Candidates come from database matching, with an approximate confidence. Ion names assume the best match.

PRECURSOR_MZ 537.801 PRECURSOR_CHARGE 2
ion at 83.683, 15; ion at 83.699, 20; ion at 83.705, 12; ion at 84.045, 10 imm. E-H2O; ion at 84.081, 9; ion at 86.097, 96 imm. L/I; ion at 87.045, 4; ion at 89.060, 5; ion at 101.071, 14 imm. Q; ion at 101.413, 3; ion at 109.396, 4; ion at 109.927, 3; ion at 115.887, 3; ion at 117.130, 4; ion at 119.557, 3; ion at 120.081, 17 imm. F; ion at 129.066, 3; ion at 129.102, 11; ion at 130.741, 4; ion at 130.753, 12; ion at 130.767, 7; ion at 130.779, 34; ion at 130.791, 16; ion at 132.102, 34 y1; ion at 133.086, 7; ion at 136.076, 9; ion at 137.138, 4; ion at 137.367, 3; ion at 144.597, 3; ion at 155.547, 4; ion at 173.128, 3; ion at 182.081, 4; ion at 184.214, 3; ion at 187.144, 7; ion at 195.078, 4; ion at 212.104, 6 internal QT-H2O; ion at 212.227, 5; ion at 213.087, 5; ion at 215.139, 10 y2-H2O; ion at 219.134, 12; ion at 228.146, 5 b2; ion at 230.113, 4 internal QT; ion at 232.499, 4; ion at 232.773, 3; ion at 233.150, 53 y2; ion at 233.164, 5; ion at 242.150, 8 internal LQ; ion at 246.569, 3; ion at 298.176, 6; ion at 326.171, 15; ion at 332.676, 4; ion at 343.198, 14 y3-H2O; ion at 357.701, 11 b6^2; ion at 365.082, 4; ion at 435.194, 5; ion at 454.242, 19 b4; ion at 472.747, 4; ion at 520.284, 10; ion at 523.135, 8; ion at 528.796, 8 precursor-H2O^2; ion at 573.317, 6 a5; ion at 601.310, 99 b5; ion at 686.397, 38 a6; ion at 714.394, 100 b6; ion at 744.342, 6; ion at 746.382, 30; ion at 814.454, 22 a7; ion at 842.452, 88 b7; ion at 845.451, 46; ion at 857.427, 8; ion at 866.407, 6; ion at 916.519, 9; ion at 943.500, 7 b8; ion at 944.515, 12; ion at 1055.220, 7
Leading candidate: RAPEFLQTL (secure, 99%)
PTMs: none; Elemental formula: C49H79N13O14; From protein: WD repeat- and FYVE domain-containing protein 4 (WDFY4, Q6ZS81); Protein positions: 1816-1824

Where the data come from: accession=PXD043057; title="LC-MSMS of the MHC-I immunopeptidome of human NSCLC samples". The sample comes from Homo sapiens. The experiment did not involve protease digestion of the sample. The spectra were recorded on orbitrap.